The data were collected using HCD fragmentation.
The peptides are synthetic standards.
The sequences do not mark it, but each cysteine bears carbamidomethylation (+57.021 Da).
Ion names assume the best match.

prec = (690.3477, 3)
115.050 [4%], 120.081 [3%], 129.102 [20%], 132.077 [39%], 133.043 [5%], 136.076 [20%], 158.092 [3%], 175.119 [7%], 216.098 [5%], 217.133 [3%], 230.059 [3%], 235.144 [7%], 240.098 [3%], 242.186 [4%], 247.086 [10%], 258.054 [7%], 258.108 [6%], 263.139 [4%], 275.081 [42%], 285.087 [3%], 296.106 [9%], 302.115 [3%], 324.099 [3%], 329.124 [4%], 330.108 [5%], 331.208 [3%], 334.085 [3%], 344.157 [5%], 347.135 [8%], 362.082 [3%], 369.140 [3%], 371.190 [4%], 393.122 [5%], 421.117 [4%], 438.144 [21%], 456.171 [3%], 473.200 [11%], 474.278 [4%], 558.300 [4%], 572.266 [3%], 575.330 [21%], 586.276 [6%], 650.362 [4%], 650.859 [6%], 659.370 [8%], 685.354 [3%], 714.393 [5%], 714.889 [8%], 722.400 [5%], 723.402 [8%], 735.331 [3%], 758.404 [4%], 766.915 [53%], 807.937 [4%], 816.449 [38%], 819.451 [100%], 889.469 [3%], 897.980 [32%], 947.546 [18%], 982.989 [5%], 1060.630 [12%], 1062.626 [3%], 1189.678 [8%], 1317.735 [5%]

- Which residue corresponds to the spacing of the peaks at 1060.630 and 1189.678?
  Observed 129.048, residue mass 129.043, matched to glutamate (E).

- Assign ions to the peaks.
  {"175.119": "y1", "331.208": "y3", "575.330": "y5", "722.400": "y6", "819.451": "y7", "947.546": "y8", "474.278": "y8++", "1060.630": "y9", "1189.678": "y10", "1317.735": "y11", "659.370": "y11++", "723.402": "y12++", "766.915": "y13++", "816.449": "y14++", "897.980": "y15++", "275.081": "b2", "438.144": "b3", "158.092": "y1-NH3", "558.300": "y5-NH3", "650.362": "y11-H2O++", "650.859": "y11-NH3++", "714.393": "y12-H2O++", "714.889": "y12-NH3++", "758.404": "y13-NH3++", "807.937": "y14-NH3++", "889.469": "y15-NH3++", "258.054": "b2-NH3", "421.117": "b3-NH3", "247.086": "a2", "216.098": "int(SQ)", "235.144": "int(YV-CO)", "240.098": "int(QE-H2O)", "242.186": "int(LK)", "258.108": "int(QE)", "263.139": "int(YV)", "296.106": "int(CY-CO)", "324.099": "int(CY)", "344.157": "int(SQQ)", "371.190": "int(QEL)", "473.200": "int(SQQE)", "120.081": "imm(F)", "133.043": "imm(C(cam))", "136.076": "imm(Y)"}

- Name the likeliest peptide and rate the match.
  NCYVSQQELKPFPFGVR
How sure: 99%

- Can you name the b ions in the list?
  b2 and b3.

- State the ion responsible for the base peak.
  m/z 819.451 is assigned as y7, that is, the last 7 residues (PFPFGVR), charge 1+.